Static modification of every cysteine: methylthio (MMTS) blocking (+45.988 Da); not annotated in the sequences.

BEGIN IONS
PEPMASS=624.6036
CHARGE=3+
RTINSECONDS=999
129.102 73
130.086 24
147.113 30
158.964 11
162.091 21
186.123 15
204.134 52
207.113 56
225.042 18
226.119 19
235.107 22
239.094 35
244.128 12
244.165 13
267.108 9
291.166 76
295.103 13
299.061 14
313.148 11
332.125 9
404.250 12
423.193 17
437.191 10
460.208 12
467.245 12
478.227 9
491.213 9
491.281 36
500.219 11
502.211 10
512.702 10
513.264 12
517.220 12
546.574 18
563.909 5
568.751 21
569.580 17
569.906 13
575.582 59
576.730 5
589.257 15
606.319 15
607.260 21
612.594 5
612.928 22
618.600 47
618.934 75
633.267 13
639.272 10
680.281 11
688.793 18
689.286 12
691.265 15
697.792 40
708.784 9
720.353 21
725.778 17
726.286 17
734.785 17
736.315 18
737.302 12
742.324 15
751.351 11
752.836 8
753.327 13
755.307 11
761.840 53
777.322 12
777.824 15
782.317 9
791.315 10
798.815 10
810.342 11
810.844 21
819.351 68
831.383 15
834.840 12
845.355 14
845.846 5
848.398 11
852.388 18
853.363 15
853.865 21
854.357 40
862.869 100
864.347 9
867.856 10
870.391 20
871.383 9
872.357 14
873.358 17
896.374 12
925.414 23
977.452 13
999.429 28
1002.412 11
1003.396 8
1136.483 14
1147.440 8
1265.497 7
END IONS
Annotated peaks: no ion series assigned
Candidates: none found

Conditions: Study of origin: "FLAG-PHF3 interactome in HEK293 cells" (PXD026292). Origin (species): Homo sapiens. Experimental condition: strain: HEK293T; material: cells (anti-FLAG immunoprecipitate); time: 48 h after transfection; extract: glycine eluate, trypsin digest. The proteins underwent trypsin digestion. Fragment spectra were generated by HCD and measured on Q Exactive.